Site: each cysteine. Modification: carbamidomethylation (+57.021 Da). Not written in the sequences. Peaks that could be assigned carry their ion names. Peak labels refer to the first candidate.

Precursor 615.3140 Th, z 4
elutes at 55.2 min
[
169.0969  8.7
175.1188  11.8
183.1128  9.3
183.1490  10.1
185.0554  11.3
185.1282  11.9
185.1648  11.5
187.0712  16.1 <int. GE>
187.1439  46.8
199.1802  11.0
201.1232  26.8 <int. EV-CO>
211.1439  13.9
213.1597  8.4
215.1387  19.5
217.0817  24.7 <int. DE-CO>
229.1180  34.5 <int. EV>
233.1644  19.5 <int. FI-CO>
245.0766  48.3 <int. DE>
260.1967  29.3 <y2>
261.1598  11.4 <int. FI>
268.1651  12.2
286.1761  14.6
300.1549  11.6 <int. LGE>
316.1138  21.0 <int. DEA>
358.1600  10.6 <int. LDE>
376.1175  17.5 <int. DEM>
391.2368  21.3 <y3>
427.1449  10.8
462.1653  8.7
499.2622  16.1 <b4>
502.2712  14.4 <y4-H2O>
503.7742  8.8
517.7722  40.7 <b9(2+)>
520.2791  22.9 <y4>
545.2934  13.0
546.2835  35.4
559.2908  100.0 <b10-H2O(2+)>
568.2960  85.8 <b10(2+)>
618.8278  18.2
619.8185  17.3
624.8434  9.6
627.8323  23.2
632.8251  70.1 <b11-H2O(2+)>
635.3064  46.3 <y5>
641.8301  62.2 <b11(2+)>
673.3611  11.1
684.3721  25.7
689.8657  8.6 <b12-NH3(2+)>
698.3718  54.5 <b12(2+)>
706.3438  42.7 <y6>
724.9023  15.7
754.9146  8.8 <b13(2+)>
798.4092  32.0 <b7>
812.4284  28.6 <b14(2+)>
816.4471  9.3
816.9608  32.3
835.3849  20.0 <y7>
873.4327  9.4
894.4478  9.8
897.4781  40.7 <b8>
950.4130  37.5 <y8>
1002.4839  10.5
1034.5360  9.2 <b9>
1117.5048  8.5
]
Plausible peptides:
1. DRLNLGEVHTFILDEADEMLK	confident
Theoretical neutral mass: 2457.2210 Da
Cleavages seen: 14 of 20
Organism: Aliivibrio salmonicida

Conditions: The biological material was derived from Aliivibrio salmonicida LFI1238. Digestion protease: trypsin. Instrument = Q Exactive; fragmentation = HCD.